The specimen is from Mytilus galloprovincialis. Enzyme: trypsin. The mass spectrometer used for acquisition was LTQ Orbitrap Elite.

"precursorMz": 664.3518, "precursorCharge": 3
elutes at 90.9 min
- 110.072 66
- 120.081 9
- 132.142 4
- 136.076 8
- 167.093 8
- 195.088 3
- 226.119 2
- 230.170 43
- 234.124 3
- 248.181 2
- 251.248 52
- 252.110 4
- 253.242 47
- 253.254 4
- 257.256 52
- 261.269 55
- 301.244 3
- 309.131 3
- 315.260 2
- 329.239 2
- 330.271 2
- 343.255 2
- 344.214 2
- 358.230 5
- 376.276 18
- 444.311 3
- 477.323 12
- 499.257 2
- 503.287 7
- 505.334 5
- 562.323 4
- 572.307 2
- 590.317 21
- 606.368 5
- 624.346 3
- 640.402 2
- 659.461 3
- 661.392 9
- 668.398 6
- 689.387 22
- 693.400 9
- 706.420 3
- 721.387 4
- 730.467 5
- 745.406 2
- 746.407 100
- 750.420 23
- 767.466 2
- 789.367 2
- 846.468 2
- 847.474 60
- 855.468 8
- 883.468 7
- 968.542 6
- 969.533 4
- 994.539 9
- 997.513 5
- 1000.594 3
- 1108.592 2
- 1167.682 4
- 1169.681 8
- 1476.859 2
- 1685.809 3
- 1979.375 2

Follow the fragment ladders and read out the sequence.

For precursor m/z 664.3518 and charge 3+: neutral mass 1990.034 Da.

Reading from the C-terminal end, the y series starts at water plus a proton (19.018):
y1 376.276: +357.258 = K(+229.16)
y2 477.323: +101.047 = T
y3 606.368: +129.045 = E
y4 693.400: +87.032 = S
y5 750.420: +57.020 = G
y6 847.474: +97.054 = P
y7 994.539: +147.065 = F
y8 1108.592: +114.053 = N
Interval from the last y ion to the full peptide (MH+): 882.45 = a gap (residues unknown)

In the b series, reading runs from the N-terminus and begins at a proton (1.007):
b1 343.255: +342.248 = L/I with the terminal +229.16
b2 503.287: +160.032 = C(+57.02)
b3 590.317: +87.030 = S
b4 689.387: +99.070 = V
b5 746.407: +57.020 = G
b6 883.468: +137.061 = H
b7 997.513: +114.045 = N

The matched sequence, [TMT6plex]-IC[Carbamidomethyl]SVGHNFPGSETK[TMT6plex], has a theoretical mass of 1990.035 Da. Note that the steps do not separate L from I.

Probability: 0.99
Annotation: b5 = 746.407, imm(H) = 110.072, y6 = 847.474, whole tag = 230.170, y5 = 750.420, b4 = 689.387, b3 = 590.317, y1 = 376.276, y2 = 477.323, a4 = 661.392, imm(F) = 120.081, y7 = 994.539, y4 = 693.400, a6 = 855.468, internal-GH-CO = 167.093, b2 = 503.287, b6 = 883.468, y3 = 606.368, b7 = 997.513, a3 = 562.323, internal-HN = 252.110, internal-GH = 195.088, internal-GHN = 309.131, b3-H2O = 572.307, b1 = 343.255, b7^2 = 499.257, a1 = 315.260, y8 = 1108.592